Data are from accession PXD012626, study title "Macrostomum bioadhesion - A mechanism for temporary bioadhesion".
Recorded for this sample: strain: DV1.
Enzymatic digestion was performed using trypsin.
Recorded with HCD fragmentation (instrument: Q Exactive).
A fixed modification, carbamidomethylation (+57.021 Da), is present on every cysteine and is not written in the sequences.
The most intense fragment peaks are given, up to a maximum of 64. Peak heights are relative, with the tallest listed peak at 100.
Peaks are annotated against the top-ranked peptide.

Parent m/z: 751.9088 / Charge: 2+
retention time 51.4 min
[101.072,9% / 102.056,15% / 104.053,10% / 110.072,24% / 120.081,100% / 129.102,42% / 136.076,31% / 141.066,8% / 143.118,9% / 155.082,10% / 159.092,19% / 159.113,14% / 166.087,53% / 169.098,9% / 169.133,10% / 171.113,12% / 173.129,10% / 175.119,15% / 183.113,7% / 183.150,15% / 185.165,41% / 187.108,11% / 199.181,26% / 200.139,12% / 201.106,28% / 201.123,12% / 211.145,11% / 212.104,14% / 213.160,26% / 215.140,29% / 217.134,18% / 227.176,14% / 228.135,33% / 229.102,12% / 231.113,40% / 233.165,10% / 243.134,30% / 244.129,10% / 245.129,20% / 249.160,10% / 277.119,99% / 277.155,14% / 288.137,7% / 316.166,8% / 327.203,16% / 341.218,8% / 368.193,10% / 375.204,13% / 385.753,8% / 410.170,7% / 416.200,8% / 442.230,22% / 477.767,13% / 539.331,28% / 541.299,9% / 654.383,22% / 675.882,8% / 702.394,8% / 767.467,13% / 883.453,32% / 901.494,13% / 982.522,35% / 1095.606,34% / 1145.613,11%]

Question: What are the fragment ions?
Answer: 166.09: y1, 213.16: b2, 327.20: b3, 442.23: b4, 883.45: b8, 982.52: b9, 1095.61: b10, 277.12: y2-H2O, 185.17: a2, 541.30: int. PTKDV, 654.38: int. PTKDVL, 102.06: Imm-E, 120.08: Imm-F

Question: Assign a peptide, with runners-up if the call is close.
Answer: LVNDPTKDVLIEF
Certainty: 99%

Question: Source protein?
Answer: Uncharacterized protein (BOX15_Mlig005470g1, A0A267GML3), residues 377 to 389; it is shared, with other genes numbering 1.

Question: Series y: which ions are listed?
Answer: y1.

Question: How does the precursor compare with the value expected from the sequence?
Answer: The expected m/z is 751.9087, making the error +0.2 ppm.